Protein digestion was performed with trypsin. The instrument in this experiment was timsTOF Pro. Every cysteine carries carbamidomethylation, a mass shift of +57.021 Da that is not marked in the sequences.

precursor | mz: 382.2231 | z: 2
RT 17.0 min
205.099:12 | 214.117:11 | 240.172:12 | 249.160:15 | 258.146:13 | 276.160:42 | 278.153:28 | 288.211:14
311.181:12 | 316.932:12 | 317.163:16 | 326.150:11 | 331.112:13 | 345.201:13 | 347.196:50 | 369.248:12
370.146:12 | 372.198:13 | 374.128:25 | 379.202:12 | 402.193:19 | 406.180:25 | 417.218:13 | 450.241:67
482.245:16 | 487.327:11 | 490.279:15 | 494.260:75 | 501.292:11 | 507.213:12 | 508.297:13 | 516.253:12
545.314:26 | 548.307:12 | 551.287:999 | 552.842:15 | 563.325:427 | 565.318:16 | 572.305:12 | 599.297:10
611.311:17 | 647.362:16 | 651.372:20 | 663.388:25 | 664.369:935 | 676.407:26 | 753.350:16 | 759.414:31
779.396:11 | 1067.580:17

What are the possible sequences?
1. VLGFAQ[+0.9840]K, high

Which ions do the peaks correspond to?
[(551.287, "y5"), (664.369, "y6"), (494.260, "y4"), (347.196, "y3"), (276.160, "y2"), (258.146, "y2-H2O"), (205.099, "int GF")]